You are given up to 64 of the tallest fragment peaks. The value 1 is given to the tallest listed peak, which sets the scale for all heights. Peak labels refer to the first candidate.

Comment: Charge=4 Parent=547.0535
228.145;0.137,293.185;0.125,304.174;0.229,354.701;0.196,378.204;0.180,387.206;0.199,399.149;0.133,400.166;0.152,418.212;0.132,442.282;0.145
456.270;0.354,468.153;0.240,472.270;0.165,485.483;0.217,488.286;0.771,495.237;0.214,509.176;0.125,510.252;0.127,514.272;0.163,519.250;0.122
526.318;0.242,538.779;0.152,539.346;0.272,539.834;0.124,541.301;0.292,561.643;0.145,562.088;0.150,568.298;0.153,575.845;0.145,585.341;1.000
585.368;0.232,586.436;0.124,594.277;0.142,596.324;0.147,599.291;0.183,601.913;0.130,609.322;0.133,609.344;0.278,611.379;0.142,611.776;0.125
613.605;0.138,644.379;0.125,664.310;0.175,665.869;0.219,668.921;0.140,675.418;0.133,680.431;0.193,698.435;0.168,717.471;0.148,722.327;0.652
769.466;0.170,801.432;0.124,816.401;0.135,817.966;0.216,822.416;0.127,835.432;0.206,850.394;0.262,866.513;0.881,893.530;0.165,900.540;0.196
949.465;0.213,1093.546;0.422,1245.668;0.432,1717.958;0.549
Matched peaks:
400.166 internal-HFD
488.286 y4
510.252 internal-QPHF
526.318 y9^2
575.845 y10^2
585.341 y5
698.435 y6
722.327 internal-PQPHFD
769.466 y7
866.513 y8
Call: GKPQPHFDQVK[Carbamidomethyl]PALPALER (confidence 25%)
Precursor neutral mass: 2184.185 Da

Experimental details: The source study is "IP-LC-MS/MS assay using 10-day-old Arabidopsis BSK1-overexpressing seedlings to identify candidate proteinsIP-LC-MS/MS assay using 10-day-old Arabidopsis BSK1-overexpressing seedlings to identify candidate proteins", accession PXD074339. The sample under study is from Arabidopsis thaliana. The study seeks proteins that interact with the kinase BSK1 in Arabidopsis. Experimental condition: material: seedlings; time: 10 days; extract: anti-GFP immunoprecipitation. Enzymatic digestion was performed using trypsin. Instrument: timsTOF Pro; fragmentation: CID.